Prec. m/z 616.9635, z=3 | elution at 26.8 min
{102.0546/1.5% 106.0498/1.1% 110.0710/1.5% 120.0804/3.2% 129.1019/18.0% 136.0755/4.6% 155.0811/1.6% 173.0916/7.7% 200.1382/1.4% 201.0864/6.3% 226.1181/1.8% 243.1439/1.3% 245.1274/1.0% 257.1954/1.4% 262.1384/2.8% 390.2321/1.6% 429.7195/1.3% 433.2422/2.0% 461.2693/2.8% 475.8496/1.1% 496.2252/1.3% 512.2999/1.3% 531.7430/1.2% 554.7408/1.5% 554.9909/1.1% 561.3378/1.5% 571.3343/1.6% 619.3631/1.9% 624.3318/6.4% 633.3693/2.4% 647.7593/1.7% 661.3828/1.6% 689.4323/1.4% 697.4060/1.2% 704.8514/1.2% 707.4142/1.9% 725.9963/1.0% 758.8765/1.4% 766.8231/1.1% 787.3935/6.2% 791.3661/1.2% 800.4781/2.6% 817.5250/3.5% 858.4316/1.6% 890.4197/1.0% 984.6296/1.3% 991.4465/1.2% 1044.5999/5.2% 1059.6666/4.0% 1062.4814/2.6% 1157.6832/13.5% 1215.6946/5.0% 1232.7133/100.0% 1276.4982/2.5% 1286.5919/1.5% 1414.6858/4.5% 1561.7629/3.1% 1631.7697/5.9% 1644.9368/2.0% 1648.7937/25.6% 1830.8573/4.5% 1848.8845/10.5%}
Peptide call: AESFKEQGNAYYAKKD - firm
Formula: C82H121N21O28 | Calculated mass: 1847.8690 Da | Cleavages seen: 10 of 15 | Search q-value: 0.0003 | Measured neutral mass: 1847.869 Da | Residues the ladder does not order: A1-E2, E6-N9, K15-D16
Assignments: 102.0546 = imm E; 120.0804 = imm F; 136.0755 = imm Y; 173.0916 = a(2); 201.0864 = b(2); 262.1384 = y(2); 390.2321 = y(3); 429.7195 = y(7) 2+; 461.2693 = y(4); 496.2252 = b(9) 2+; 531.7430 = b(10) 2+; 624.3318 = y(5); 787.3935 = y(6); 858.4316 = y(7); 991.4465 = b(9); 1062.4814 = b(10); 1286.5919 = y(11); 1414.6858 = y(12); 1561.7629 = y(13); 1631.7697 = y(14)-NH3; 1648.7937 = y(14)

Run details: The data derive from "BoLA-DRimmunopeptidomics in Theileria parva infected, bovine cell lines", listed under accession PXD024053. The sample originates from Bos taurus. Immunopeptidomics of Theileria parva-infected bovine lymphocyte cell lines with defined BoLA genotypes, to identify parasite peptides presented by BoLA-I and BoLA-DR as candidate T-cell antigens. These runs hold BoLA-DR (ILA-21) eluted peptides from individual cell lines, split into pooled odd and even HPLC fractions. Keep in mind that nobody digested this sample with a protease before measuring it.